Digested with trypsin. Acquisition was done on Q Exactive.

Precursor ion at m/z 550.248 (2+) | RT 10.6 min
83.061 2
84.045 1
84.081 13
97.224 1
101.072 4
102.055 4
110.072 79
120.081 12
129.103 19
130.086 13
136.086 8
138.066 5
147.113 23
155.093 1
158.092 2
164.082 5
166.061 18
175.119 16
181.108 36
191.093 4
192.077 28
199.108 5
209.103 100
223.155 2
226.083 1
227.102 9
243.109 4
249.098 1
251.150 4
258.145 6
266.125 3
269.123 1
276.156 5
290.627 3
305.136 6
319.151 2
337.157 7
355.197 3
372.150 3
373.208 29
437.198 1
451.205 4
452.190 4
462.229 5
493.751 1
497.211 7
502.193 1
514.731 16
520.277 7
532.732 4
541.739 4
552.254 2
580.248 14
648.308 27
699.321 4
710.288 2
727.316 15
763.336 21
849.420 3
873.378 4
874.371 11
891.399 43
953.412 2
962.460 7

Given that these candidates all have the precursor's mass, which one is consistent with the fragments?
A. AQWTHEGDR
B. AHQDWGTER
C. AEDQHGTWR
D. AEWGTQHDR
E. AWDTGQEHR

Choice B (AHQDWGTER).

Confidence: confident, 99%
What each peak is: 84.045 imm. E-18, 101.072 imm. Q, 102.055 imm. E, 110.072 imm. H, 158.092 y1-17, 175.119 y1, 181.108 a2, 191.093 b2-18, 209.103 b2, 266.125 int(HQ), 319.151 b3-18, 437.198 y7-18^2, 452.190 b4, 462.229 y4, 514.731 y8^2, 541.739 precursor-17^2, 648.308 y5, 763.336 y6, 873.378 y7-18, 874.371 y7-17, 891.399 y7
Probable co-eluting peptide: HANQEFPEK (2+), giving 147.113 y1, 276.156 y2, 373.208 y3, 451.205 b4, 520.277 y4, 580.248 b5, 727.316 b6, 953.412 b8, 962.460 y8